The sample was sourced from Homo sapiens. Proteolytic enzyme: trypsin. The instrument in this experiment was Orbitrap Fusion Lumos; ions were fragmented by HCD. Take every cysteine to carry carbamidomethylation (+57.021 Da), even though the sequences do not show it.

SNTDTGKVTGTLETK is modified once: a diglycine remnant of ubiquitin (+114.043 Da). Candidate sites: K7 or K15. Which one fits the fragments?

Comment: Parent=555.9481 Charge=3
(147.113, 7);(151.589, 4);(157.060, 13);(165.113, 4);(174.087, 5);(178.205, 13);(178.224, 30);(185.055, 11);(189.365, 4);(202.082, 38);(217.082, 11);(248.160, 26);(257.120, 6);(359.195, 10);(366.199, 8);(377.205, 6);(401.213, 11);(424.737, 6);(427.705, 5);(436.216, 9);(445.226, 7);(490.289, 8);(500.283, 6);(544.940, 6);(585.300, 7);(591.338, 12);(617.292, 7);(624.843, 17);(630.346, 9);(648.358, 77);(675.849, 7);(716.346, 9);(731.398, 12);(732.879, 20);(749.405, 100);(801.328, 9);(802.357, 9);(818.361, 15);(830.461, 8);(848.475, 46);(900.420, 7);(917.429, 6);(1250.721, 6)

So it is K7: SNTDTGK[GG]VTGTLETK. The fragment evidence, y6 at 648.358, y7 at 749.405 and y8 at 848.475, agrees with K7 but not with K15.

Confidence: confident
Annotated peaks: 147.113: y1 | 174.087: a2 | 185.055: b2-NH3 | 202.082: b2 | 217.082: int. TD | 248.160: y2 | 359.195: y3-H2O | 366.199: y7-H2O²⁺ | 377.205: y3 | 401.213: int. TGK[GG] | 424.737: y8²⁺ | 445.226: int. TLET | 490.289: y4 | 500.283: int. TGK[GG]V | 591.338: y5 | 624.843: y11²⁺ | 630.346: y6-H2O | 648.358: y6 | 731.398: y7-H2O | 732.879: y13²⁺ | 749.405: y7 | 801.328: b7-NH3 | 818.361: b7 | 830.461: y8-H2O | 848.475: y8 | 900.420: b8-NH3 | 917.429: b8